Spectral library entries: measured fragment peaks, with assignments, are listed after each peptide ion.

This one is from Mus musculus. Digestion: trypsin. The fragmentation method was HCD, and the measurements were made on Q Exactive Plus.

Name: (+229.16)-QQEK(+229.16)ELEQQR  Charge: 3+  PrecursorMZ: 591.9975
101.071 65 imm(Q)
102.055 30 imm(E)
110.071 200
112.087 57 imm(R-NH3)
113.071 22
115.087 31
116.071 64
146.092 20
156.123 52
157.132 23
158.092 136 y1-NH3
158.136 28
173.149 81
175.118 549 y1
175.156 31
176.159 31
186.153 22
188.159 67
197.128 22
229.167 32
230.170 999 intact tag
240.097 71
241.081 22
245.180 76
247.196 56
248.180 25
258.108 27
263.191 24
269.124 59
271.175 25
286.150 81 y2-NH3
288.202 567
303.177 25 y2
330.233 124 a1
343.209 23
358.228 175 b1
370.181 21
376.273 106
379.282 22
380.156 65
396.200 21
431.235 189 y3
453.276 27
472.800 20
486.287 105 b2
486.796 150 b4²⁺
537.320 166
543.285 61
551.317 358 b5²⁺
560.278 55 y4
570.975 327
571.269 25
580.333 82 y7²⁺
581.482 23
581.520 22
585.997 27 precursor-H2O³⁺
586.324 176 precursor-NH3³⁺
593.862 32
594.366 55
607.860 208 b6²⁺
615.328 66 b3
644.855 32 y8²⁺
658.381 68
658.885 115
669.344 23
672.381 189 b7²⁺
672.882 194 b7²⁺+i
673.361 142 y5
676.371 23
700.872 21
703.855 20
708.882 125 y9²⁺
709.387 136 y9²⁺+i
712.362 262
722.912 27
736.405 61 b8²⁺
736.910 62 b8²⁺+i
744.412 23
764.398 24
764.900 58
772.913 101
777.395 29
777.897 50
799.919 50
800.430 126
801.424 151
802.413 63
808.430 194
808.930 441
809.935 597
840.396 22
1267.592 22
1444.705 24
1446.730 24
1457.724 23
1458.736 25
1459.711 65
1461.728 52
1463.739 58
1464.749 81
Match confidence: 99%

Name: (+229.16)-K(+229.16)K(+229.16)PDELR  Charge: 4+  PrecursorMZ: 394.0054
101.071 36
108.012 108
110.071 95
112.087 78 imm(R-NH3)
115.087 41
116.071 99
156.113 42
156.122 59
157.132 40
158.092 209 y1-NH3
175.118 598 y1
175.156 35
176.159 74
186.152 28
188.159 103
206.131 319
213.086 77
215.137 87
220.128 180
228.641 100
229.134 42
230.169 930 intact tag
243.664 121
244.157 132
247.196 33
248.179 37
259.633 102
260.179 28
262.672 30
268.638 122
271.176 62 y2-NH3
273.630 279
280.220 155
288.202 858 y2
294.217 89 b1²⁺
299.191 337
306.234 352
313.242 77
315.566 256 b2³⁺
330.270 32
342.232 32
351.728 28
358.264 31
359.248 36
362.263 38
370.227 341
376.274 800
379.785 31
381.290 32
381.788 33
385.925 116
386.259 999 b4³⁺
395.787 77
399.233 72 y3-H2O
417.244 315 y3
419.942 182
428.941 74
429.272 732 b5³⁺
431.283 30
439.249 303
445.281 30
448.618 141
457.260 575
457.637 30
457.969 77
464.303 30
464.332 29 b2-NH3²⁺
466.621 74
466.958 85
467.624 137
472.296 286
472.630 671
472.964 818
477.232 84
482.630 39
486.324 31
487.306 420
491.635 28
492.974 35
493.793 114 y6²⁺
499.821 128
500.322 286
504.333 686
506.234 68
532.273 33 y4
546.253 70
552.334 38
564.263 159
564.345 99
564.844 142
565.345 245
570.344 73 K(+229.16)PD internal
578.885 84 b4²⁺
617.417 40
621.878 87
628.874 157
629.327 194 y5
630.874 144
631.888 182
1101.621 36
Match confidence: 99%

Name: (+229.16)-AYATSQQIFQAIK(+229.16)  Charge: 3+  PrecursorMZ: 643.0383
101.071 193 imm(Q)
105.066 33
110.071 244
113.071 47
120.081 541 imm(F)
136.075 107 imm(Y)
145.049 204
146.060 40
146.092 48
153.066 33
155.081 43
159.091 53
165.102 132
174.055 87
175.118 92
184.108 39
185.091 32
188.159 39
197.128 49
198.087 71 SQ-H2O internal
199.050 34
200.102 52 QA internal
202.049 34
212.102 46
214.155 46
216.097 168 SQ internal
230.169 634 intact tag
233.164 78 IF-CO internal
235.118 40
239.113 39
240.097 92
248.180 344
257.123 94 QQ internal
259.107 40
261.158 44 IF internal
273.211 54 a1
276.133 185 FQ internal
276.165 65
295.677 44
301.206 128 b1
315.259 35
318.680 101
327.128 104
335.725 48
343.253 66
344.156 35 SQQ internal
344.185 130
347.170 68 FQA internal
352.700 58
353.190 131
361.703 39
376.274 999 y1
408.215 92
417.220 76
426.225 44
431.280 39
440.298 105
457.298 97
458.309 223
463.731 51
464.268 205 b2
475.315 102
476.320 381
481.249 35
485.355 34
489.358 561 y2
490.255 97
503.364 38
507.311 37 a3
535.306 346 b3
546.797 49
560.395 524 y3
570.379 46
592.327 56
607.358 39
618.342 141 b4-H2O
625.372 87
636.353 441 b4
670.442 41 y4-H2O
671.426 147 y4-NH3
683.461 33
686.400 64
688.453 190 y4
703.423 44
705.374 147 b5-H2O
723.385 250 b5
740.414 51
764.391 70
800.484 41
823.444 43 a6
823.520 34
833.433 64 b6-H2O
835.520 247 y5
851.443 229 b6
868.468 62
904.467 52
948.602 34 y6
951.503 60 a7
979.500 308 b7
1092.580 45 b8
Match confidence: 99%